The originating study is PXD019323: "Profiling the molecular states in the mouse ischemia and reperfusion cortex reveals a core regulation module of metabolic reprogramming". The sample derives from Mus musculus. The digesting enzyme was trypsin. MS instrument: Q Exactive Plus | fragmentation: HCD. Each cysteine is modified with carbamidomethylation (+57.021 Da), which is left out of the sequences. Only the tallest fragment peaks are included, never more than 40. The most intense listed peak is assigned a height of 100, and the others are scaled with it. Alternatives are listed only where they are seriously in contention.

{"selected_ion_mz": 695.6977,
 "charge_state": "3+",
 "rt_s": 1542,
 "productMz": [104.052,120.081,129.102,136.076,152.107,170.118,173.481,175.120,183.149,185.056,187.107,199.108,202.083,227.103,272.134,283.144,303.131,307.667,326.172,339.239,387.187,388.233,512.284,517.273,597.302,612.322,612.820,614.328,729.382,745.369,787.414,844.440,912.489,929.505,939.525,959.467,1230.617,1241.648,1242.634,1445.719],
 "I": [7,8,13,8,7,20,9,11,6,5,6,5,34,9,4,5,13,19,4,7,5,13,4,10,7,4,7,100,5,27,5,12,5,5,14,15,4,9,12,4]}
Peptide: SNTPIKVDGK[hydroxyisobutyryl]DVMPEVNR, probability 0.90
PTMs: hydroxyisobutyrylation on K10
Elemental formula: C88H149N25O31S
Precursor error: +6.7 ppm
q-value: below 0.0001
Measured neutral mass: 2084.071 Da
Fragment matches:
y(1)+ 175.12
y(3)+ 388.23
y(4)+ 517.27
y(5)+ 614.33
y(5)++ 307.67
y(6)+ 745.37
y(7)+ 844.44
y(8)+ 959.47
y(10)+ 1230.62
b(2)+ 202.08
b(3)+ 303.13
b(9)+ 912.49
b(11)+ 1241.65
y(2)-NH3+ 272.13
y(5)-NH3+ 597.30
b(2)-NH3+ 185.06
b(11)-H2O++ 612.32
b(11)-NH3++ 612.82
int TP 199.11
int PE 227.10
int PEV 326.17
int PIK 339.24
int DGK[hydroxyisobutyryl] 387.19
M immonium 104.05